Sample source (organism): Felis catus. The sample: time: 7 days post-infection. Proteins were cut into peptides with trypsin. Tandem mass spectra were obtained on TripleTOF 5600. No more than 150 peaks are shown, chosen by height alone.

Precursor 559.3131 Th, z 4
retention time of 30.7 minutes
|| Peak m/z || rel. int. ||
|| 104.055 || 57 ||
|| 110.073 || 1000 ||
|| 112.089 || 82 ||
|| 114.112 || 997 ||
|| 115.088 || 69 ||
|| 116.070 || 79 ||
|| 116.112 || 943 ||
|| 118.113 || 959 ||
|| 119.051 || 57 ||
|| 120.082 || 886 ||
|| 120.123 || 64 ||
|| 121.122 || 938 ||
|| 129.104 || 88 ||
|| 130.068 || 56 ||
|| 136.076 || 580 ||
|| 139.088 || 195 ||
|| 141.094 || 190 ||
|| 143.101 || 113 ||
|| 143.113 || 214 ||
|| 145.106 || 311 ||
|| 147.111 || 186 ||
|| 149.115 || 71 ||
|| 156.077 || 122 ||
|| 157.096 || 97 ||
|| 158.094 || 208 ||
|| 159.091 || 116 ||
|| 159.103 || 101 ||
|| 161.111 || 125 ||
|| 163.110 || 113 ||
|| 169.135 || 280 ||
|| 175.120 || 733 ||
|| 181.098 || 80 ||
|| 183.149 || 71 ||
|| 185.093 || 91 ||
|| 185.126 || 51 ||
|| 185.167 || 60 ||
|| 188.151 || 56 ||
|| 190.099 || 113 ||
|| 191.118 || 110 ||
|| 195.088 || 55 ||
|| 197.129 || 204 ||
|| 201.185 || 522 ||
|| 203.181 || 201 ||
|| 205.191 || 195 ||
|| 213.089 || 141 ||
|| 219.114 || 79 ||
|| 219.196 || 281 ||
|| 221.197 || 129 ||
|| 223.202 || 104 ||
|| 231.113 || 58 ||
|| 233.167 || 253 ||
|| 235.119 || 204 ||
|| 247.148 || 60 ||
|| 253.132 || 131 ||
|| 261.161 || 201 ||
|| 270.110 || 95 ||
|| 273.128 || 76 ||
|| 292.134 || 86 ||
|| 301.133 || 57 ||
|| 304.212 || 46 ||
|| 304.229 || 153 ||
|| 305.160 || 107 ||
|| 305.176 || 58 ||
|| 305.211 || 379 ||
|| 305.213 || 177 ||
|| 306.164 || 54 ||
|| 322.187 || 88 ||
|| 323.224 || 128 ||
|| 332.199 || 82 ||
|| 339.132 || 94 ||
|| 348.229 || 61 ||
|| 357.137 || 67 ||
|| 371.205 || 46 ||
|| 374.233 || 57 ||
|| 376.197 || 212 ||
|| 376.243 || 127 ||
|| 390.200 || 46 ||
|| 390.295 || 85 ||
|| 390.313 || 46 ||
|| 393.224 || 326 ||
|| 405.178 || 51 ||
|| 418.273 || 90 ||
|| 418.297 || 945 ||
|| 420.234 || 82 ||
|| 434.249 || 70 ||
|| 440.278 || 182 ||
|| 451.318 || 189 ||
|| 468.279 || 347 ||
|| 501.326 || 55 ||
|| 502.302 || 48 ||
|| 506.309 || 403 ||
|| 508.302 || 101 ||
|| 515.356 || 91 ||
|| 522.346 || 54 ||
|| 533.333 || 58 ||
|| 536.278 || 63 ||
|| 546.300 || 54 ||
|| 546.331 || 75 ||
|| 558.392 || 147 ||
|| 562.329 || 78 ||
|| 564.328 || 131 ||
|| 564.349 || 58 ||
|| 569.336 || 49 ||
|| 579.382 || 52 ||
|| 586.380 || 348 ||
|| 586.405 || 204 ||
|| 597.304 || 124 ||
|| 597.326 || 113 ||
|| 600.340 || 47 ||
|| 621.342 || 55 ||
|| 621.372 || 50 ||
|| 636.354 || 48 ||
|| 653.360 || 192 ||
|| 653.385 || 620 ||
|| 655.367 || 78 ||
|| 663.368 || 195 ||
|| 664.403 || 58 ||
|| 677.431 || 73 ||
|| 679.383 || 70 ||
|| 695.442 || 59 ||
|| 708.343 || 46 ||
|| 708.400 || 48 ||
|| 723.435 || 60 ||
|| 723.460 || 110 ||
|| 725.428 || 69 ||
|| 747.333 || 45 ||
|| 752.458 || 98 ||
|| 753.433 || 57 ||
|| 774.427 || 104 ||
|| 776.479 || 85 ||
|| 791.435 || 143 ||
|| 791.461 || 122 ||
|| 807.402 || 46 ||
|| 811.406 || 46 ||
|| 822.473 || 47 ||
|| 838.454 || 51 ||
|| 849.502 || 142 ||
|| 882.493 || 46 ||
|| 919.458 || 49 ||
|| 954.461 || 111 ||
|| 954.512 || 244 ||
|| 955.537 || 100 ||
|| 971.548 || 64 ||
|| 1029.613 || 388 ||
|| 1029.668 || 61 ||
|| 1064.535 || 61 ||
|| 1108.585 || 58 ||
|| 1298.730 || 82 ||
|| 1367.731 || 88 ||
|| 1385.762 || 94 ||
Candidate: [iTRAQ8plex]-YEK[iTRAQ8plex]PDGSPVFIAFR, almost certain
Modifications: an iTRAQ 8-plex tag on the N-terminus and an iTRAQ 8-plex tag on K3
Monoisotopic mass: 2233.2357 Da
Mass error: -5.5 ppm
Share of listed intensity explained: 38%
Bonds covered: 12 of 13
Source protein: CD166 antigen (ALCAM, A0ABI7X3W5)
Taxon: Felis catus
Stretches of unproven order: D5-G6
Annotation:
| m/z | ion |
|---|---|
| 175.120 | y1 |
| 322.187 | y2 |
| 393.224 | y3 |
| 506.309 | y4 |
| 653.385 | y5 |
| 752.458 | y6 |
| 849.502 | y7 |
| 1108.585 | y10 |
| 468.279 | b1 |
| 597.326 | b2 |
| 1029.613 | b3 |
| 1298.730 | b6 |
| 1385.762 | b7 |
| 791.435 | b9++ |
| 158.094 | y1-NH3 |
| 305.160 | y2-NH3 |
| 376.197 | y3-NH3 |
| 636.354 | y5-NH3 |
| 1367.731 | b7-H2O |
| 440.278 | a1 |
| 569.336 | a2 |
| 270.110 | internal PDG |
| 332.199 | internal FIA |
| 112.089 | Imm-R-NH3 |
| 136.076 | Imm-Y |
| 305.213 | cleaved tag |
| 114.112 | reporter ion |
| 116.112 | reporter ion |
| 118.113 | reporter ion |
| 120.123 | reporter ion |
| 121.122 | reporter ion |